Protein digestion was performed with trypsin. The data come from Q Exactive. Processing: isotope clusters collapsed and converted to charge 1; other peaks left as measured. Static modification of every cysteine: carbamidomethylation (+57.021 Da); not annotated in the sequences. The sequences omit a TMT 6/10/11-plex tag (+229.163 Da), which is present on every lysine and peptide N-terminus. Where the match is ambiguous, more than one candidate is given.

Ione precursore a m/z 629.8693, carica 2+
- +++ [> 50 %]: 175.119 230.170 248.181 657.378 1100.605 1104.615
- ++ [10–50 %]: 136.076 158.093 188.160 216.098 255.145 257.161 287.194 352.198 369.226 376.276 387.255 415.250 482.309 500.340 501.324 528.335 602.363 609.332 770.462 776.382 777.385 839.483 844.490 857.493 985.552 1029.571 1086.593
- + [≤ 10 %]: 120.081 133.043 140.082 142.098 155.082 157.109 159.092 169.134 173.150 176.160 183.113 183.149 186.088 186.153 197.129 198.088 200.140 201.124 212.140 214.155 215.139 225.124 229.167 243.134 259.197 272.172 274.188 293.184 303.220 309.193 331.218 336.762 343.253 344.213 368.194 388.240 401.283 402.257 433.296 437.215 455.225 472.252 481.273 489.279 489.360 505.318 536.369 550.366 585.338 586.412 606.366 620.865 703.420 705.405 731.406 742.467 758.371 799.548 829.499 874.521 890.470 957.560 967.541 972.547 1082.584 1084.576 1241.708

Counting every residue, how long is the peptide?
Number of residues: 9.

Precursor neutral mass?
The expression (m/z − 1.00728) × 2 evaluates to 1257.724 Da.

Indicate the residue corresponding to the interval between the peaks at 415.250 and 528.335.
A residue mass of 113.084, that of leucine or isoleucine (L/I), matches the observed gap of 113.085.

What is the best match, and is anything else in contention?
GQLELSQVR
Chance of being right: 0.99
Other possibilities: none in contention

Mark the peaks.
175.119 → y1
274.188 → y2
489.279 → y4
602.363 → y5
731.406 → y6
844.490 → y7
972.547 → y8
287.194 → b1
415.250 → b2
528.335 → b3
657.378 → b4
770.462 → b5
857.493 → b6
985.552 → b7
157.109 → y1-H2O
158.093 → y1-NH3
257.161 → y2-NH3
472.252 → y4-NH3
585.338 → y5-NH3
839.483 → b6-H2O
967.541 → b7-H2O
259.197 → a1
387.255 → a2
500.340 → a3
742.467 → a5
829.499 → a6
957.560 → a7
620.865 → parent-H2O²⁺
230.170 → tag ion

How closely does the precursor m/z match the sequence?
The expected m/z is 629.8695, making the error -0.3 ppm.